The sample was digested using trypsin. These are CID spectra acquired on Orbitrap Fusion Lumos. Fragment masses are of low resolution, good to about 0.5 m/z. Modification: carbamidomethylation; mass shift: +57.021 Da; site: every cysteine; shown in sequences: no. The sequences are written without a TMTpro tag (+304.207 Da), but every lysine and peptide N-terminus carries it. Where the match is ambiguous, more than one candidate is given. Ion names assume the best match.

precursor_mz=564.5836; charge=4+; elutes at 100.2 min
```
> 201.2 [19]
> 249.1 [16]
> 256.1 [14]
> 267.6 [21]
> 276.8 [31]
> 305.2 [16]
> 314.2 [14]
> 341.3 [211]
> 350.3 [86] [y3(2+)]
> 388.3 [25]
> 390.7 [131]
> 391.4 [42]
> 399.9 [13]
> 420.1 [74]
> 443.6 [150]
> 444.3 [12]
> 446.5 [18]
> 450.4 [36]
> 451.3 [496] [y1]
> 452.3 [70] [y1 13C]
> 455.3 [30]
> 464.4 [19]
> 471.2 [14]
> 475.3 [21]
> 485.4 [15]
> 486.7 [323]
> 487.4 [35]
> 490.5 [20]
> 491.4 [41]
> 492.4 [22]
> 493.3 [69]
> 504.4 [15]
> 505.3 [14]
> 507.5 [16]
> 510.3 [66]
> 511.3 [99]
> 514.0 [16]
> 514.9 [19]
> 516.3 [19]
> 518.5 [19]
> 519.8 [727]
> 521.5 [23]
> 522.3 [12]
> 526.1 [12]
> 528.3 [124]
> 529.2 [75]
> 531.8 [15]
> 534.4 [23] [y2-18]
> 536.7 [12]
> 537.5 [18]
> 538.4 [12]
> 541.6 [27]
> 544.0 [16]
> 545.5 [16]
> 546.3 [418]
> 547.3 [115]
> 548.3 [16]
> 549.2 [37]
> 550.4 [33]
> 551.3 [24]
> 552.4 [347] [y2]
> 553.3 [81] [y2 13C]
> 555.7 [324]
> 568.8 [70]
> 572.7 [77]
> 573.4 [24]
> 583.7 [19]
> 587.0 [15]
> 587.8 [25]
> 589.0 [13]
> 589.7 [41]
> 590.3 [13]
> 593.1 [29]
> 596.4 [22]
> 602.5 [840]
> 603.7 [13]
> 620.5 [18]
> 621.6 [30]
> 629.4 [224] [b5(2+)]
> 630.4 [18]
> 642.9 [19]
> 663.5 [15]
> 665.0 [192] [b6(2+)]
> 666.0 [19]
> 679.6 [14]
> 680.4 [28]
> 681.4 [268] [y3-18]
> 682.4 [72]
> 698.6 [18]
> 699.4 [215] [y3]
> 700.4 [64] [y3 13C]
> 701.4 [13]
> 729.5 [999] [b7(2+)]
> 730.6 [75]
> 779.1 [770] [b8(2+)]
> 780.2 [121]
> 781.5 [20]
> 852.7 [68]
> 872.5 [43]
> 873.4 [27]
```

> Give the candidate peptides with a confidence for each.
1. DKEYLAEVFTK | 99%

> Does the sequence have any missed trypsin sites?
1, on the C-terminal side of K2.

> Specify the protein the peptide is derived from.
ATP synthase subunit s, mitochondrial (Dmac2l, Q5XIM4), residues 178 to 188.